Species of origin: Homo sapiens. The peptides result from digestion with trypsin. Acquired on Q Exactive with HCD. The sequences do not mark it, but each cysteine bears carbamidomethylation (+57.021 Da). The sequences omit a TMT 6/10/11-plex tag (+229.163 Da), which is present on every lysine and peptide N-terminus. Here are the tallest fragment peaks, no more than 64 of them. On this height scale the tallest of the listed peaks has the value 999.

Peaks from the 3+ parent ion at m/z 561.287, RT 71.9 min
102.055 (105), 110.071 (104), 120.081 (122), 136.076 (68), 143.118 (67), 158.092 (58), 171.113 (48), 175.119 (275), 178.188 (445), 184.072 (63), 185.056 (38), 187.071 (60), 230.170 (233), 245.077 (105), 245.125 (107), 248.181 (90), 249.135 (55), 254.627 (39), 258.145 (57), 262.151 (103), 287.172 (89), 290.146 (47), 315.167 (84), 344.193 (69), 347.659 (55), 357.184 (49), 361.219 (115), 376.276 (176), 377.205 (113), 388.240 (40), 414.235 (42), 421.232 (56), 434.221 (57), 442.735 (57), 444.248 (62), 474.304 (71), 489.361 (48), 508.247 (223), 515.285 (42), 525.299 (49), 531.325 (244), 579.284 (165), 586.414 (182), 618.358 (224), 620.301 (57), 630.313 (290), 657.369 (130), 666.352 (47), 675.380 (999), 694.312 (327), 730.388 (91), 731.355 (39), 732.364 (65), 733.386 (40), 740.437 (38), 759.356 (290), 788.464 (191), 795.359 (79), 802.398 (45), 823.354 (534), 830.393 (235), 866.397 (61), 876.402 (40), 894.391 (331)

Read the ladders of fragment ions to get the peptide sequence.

The precursor appears at m/z 561.287 with charge 3+; its neutral mass is 1680.839 Da.

y ladder, read from the C-terminal end, beginning with water plus a proton (19.018):
y1 175.119: +156.101 = R
y2 262.151: +87.032 = S
y3 361.219: +99.068 = V
y4 474.304: +113.085 = L/I
y5 531.325: +57.021 = G
y6 618.358: +87.033 = S
y7 675.380: +57.022 = G
y8 788.464: +113.084 = L/I
Last y ion to MH+: 893.38 = a gap (residues unknown)

b ions, from the N-terminus, starting at a proton (1.007):
b1 377.205: +376.198 = M(+15.99) with the terminal +229.16
b2 508.247: +131.042 = M
b3 579.284: +71.037 = A
b4 694.312: +115.028 = D
b5 823.354: +129.042 = E
b6 894.391: +71.037 = A

The spectrum is assigned to M(ox)MADEALGSGLVSR, calculated mass 1680.838 Da. The mass differences alone cannot distinguish L from I.

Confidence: 90%
Lower-ranked matches: MM(ox)ADEALGSGLVSR [10%]
Fragment matches for the leading candidate: immonium E 102.055; int LG-CO 143.118; y1-NH3 158.092; int LG 171.113; y1 175.119; int AD 187.071; cleaved tag 230.170; int DE 245.077; y2-NH3 245.125; int LGS 258.145; y2 262.151; int LGSG 315.167; y3-NH3 344.193; y3 361.219; b1 377.205; b2-CH4SO 444.248; y4 474.304; b2 508.247; b3-CH4SO 515.285; y5 531.325; b3 579.284; y6 618.358; b4-CH4SO 630.313; y7-H2O 657.369; y7 675.380; b4 694.312; b5-CH4SO 759.356; y8 788.464; a5 795.359; b5 823.354; b6-CH4SO 830.393; a6 866.397; b6 894.391